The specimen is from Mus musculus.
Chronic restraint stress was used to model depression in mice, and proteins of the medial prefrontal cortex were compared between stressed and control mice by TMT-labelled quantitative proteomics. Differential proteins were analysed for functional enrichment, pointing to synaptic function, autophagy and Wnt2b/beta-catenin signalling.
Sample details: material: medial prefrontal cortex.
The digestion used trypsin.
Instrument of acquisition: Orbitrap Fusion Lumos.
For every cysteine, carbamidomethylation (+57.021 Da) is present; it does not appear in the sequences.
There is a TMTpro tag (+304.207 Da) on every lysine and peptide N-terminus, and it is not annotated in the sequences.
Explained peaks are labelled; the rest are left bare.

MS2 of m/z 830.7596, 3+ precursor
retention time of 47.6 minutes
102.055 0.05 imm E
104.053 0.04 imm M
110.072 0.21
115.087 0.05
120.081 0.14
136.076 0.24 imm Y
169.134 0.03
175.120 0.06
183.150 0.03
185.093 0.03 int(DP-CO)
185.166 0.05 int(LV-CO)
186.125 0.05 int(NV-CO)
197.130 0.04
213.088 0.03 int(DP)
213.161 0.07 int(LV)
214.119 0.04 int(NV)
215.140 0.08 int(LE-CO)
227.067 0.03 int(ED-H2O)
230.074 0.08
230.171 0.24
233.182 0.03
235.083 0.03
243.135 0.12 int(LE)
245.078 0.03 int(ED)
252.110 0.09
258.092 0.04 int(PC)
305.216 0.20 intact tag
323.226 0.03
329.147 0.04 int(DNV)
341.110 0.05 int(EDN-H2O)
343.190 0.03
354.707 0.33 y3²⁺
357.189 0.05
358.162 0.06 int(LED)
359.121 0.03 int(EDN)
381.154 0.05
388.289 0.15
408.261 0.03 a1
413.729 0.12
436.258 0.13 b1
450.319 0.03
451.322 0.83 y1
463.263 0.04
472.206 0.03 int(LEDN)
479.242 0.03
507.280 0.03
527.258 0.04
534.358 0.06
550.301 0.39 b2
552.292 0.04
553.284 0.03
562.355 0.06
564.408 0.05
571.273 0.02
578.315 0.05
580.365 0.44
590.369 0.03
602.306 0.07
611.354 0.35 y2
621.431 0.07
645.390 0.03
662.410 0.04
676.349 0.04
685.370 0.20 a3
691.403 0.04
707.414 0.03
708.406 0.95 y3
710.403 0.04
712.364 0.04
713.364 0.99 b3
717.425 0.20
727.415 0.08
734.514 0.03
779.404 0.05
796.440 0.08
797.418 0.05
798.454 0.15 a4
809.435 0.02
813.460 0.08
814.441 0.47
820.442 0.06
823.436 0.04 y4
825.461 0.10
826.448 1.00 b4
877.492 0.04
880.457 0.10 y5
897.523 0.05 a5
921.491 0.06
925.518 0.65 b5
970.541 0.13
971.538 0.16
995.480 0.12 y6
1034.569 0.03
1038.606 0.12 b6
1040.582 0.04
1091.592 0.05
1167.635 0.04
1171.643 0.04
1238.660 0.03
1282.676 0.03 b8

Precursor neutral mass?
It comes to 2489.257 Da, via (m/z − 1.00728) × 3.

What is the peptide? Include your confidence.
MNYLVLEDNVDGDPCK (99%)
Likely also present: SDALETLGFLNHYQM(ox)K, charge 3, m/z 831.11; its peaks: b3 578.315, b5 820.442, b6 921.491, b7 1034.569, b8 1091.592, b9 1238.660